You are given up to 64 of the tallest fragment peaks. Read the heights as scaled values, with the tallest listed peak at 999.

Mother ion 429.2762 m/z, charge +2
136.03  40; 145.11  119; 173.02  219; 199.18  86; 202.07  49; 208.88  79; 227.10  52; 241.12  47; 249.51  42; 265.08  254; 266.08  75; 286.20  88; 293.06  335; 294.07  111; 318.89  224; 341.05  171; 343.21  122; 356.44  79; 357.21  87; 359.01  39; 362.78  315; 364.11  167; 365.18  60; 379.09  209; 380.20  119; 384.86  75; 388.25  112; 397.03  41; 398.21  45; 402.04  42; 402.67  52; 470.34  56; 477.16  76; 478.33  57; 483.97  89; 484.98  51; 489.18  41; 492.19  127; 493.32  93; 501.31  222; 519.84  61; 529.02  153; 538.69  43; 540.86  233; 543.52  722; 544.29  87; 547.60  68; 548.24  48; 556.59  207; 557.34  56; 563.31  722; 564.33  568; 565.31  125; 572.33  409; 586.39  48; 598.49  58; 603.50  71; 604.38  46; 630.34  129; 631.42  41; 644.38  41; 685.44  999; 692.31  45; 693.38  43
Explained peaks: 388.25 -> y4, 501.31 -> y5 +L, 572.33 -> y6 +A, 685.44 -> y7 +L, 343.21 -> y7++, 173.02 -> b2 +TA, 286.20 -> b3 +L, 357.21 -> b4 +A, 470.34 -> b5 +L, 145.11 -> a2
Peptide candidates:
1. TALALGIAK (prob. 98%)
Error: -0.4 ppm
Matched intensity: 26%
Bond coverage: 4 of 8
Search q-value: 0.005
Observed mass: 856.538 Da
Order not shown by the fragments: T1-A2, G6-K9

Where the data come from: Digest: trypsin. Spectra from LTQ Orbitrap Velos, fragmentation method CID. Fragments were measured at unit resolution, so match them within 0.5 m/z.